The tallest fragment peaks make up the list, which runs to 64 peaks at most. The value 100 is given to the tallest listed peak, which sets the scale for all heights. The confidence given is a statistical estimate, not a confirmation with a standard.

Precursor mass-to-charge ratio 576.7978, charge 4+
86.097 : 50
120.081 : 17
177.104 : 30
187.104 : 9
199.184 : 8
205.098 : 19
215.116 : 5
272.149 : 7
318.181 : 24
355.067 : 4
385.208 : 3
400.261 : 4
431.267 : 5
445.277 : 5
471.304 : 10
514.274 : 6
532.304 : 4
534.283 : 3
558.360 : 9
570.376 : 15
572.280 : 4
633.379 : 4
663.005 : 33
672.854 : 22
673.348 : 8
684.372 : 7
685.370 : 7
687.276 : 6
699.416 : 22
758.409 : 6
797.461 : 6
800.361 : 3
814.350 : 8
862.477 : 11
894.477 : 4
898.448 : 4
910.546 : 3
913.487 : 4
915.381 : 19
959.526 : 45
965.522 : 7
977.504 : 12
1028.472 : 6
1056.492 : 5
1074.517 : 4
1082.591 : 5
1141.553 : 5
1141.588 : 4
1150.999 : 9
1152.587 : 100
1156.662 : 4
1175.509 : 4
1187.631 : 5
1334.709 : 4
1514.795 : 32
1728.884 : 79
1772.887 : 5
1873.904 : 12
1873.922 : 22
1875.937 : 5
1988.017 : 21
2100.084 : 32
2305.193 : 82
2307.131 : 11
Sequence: GFLITGDEHFLDPYEVAKPR
Certainty: 0.99
Matched intensity: 48%
Bond coverage: 13 of 19
Residues whose order the peaks leave open: G1-F2, G6-D7, E8-H9, L11-D12, K18-R20
Peaks accounted for: immonium L/I (86.10) | immonium F (120.08) | a2 (177.10) | b2 (205.10) | b3 (318.18) | y3 (400.26) | b4 (431.27) | y4 (471.30) | b5 (532.30) | y13+++ (534.28) | y5 (570.38) | y17+++ (663.01) | y6 (699.42) | y7 (862.48) | y8 (959.53) | p++ (1152.59) | y10 (1187.63) | y11 (1334.71) | y15 (1772.89) | y16 (1873.90) | y18 (2100.08)

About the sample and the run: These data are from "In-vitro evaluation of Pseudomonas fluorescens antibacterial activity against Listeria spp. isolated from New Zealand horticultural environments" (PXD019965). Species sampled: Pseudomonas fluorescens. Experimental condition: material: cells; medium: BHI broth; time: 24 h growth; extract: whole-cell lysate, tryptic digest. Digestion was done with trypsin. The instrument in this experiment was TripleTOF 6600.